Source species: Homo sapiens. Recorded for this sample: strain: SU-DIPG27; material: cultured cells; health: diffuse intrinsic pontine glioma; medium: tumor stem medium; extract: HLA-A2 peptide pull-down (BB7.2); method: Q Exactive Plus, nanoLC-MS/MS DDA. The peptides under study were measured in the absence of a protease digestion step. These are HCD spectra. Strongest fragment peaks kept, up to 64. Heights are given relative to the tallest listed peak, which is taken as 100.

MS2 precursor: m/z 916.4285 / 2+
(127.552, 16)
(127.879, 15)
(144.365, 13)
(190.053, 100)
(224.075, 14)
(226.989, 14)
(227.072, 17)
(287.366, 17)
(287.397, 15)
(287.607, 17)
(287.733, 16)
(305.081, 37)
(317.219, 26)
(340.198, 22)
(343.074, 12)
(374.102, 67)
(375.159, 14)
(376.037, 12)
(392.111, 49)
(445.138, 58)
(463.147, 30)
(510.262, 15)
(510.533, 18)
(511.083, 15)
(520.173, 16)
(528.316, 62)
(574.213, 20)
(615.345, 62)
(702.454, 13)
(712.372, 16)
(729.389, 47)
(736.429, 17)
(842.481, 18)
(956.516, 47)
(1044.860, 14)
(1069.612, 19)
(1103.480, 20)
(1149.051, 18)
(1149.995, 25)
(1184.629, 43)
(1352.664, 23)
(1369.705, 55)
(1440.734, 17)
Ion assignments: 317.219 is y3 | 528.316 is y5 | 615.345 is y6 | 729.389 is y7 | 842.481 is y8 | 956.516 is y9 | 1069.612 is y10 | 1184.629 is y11 | 1369.705 is y13 | 1440.734 is y14 | 190.053 is b1 | 305.081 is b2 | 392.111 is b3 | 463.147 is b4 | 520.173 is b5 | 1103.480 is b10 | 712.372 is y7-NH3 | 1352.664 is y13-NH3 | 374.102 is b3-H2O | 445.138 is b4-H2O | 340.198 is int(PNK)
Peptide: (ac)-M(ox)DSAGQDINLNSPNKGL, 99%
Modified residues: acetylation on the N-terminus and oxidation on M1
Theoretical neutral mass: 1830.8418 Da
Precursor mass error: +0.4 ppm
Bonds covered: 13 of 16
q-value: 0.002
Organism: Homo sapiens
Observed mass: 1830.842 Da